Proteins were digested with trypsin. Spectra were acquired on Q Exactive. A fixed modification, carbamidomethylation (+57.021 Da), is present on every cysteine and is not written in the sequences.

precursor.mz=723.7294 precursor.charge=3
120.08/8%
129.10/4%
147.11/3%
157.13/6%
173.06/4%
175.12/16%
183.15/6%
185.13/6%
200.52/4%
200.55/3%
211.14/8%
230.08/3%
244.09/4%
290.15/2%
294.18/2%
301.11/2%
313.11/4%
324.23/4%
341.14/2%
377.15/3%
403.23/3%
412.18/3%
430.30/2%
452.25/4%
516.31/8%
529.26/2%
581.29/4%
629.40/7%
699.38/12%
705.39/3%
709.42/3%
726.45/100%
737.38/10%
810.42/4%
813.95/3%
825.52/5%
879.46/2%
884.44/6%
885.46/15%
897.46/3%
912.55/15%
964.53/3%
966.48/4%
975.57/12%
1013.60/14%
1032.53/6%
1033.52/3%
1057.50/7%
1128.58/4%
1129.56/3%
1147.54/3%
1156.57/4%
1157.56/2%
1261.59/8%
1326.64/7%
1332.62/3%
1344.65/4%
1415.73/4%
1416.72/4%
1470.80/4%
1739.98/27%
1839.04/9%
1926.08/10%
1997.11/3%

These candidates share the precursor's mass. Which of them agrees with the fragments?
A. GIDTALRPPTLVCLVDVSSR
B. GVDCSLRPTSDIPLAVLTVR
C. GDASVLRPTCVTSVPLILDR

Choice C, GDASVLRPTCVTSVPLILDR.

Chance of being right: 99%
Annotation: 726.45 -> y6 | 1739.98 -> y15 | 175.12 -> y1 | 912.55 -> y8 | 1013.60 -> y9 | 699.38 -> b7 | 1926.08 -> y17 | 1839.04 -> y16 | 516.31 -> y4 | 211.14 -> internal PL | 1326.64 -> b13-H2O | 1057.50 -> b10 | 629.40 -> y5 | 183.15 -> internal PL-CO | 825.52 -> y7 | 1344.65 -> b13 | 1128.58 -> a11 | 324.23 -> internal PLI | 1470.80 -> y13 | 1156.57 -> b11 | 173.06 -> b2 | 313.11 -> b4-H2O | 244.09 -> b3 | 403.23 -> y3 | 412.18 -> b5-H2O | 709.42 -> y6-NH3 | 1997.11 -> y18 | 813.95 -> y14^2+ | 529.26 -> b10^2+ | 879.46 -> b9-H2O | 290.15 -> y2